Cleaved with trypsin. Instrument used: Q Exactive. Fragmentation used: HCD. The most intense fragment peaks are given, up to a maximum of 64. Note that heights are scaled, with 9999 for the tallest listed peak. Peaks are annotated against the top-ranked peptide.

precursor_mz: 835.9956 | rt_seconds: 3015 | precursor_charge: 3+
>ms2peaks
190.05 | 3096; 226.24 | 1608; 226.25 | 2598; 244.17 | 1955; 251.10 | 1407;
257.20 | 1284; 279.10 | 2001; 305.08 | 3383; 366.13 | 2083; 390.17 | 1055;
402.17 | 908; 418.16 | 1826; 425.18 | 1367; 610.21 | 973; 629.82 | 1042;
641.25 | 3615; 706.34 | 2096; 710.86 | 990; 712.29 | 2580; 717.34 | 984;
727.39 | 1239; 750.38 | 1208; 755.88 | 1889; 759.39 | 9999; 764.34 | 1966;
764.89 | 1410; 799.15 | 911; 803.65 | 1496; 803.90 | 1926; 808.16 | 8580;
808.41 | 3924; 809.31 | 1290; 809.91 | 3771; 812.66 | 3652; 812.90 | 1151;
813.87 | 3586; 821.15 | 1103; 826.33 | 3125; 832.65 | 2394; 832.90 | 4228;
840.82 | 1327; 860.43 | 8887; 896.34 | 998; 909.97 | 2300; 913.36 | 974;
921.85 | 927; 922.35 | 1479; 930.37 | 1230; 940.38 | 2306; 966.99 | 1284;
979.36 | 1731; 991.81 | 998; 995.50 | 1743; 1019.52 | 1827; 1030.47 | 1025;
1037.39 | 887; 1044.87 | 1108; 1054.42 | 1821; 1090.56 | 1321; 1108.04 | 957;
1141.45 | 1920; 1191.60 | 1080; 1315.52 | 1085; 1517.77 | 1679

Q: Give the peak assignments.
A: y2 244.17; y3 425.18; y5 641.25; y6 712.29; y8 940.38; y9 1054.42; y10 1141.45; y12 1315.52; y15^2+ 840.82; b2 279.10; b3 366.13; b7 826.33; y9-NH3 1037.39; b5-NH3 610.21; b7-NH3 809.31; b8-NH3 896.34; a2 251.10

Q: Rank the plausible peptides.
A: YDSFNAQSYDSSSNNNASET[+79.9663]PK (prob. 98%)